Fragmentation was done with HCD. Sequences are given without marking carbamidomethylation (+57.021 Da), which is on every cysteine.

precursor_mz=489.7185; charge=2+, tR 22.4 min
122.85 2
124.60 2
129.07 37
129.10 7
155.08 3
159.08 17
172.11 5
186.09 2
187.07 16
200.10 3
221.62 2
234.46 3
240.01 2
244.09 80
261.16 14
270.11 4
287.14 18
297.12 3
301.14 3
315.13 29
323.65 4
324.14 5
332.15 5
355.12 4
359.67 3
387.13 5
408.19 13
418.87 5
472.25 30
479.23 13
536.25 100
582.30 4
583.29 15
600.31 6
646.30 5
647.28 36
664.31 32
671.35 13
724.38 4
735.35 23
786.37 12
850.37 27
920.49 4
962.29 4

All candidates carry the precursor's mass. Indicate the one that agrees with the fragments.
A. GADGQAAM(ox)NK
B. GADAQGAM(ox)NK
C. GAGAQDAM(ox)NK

B, namely GADAQGAM(ox)NK. The matched b and y ions number 7 for A, 10 for B and 6 for C.

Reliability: 0.99
Peak labels: 261.16 [y2] | 408.19 [y3] | 479.23 [y4] | 536.25 [y5] | 664.31 [y6] | 735.35 [y7] | 850.37 [y8] | 129.07 [b2] | 244.09 [b3] | 315.13 [b4] | 129.10 [y1-H2O] | 472.25 [y5-CH4SO] | 600.31 [y6-CH4SO] | 647.28 [y6-NH3] | 324.14 [y6-NH3(2+)] | 671.35 [y7-CH4SO] | 786.37 [y8-CH4SO] | 297.12 [b4-H2O] | 287.14 [a4] | 159.08 [internal AD-CO] | 172.11 [internal AQ-CO] | 186.09 [internal QG] | 187.07 [internal AD] | 200.10 [internal AQ]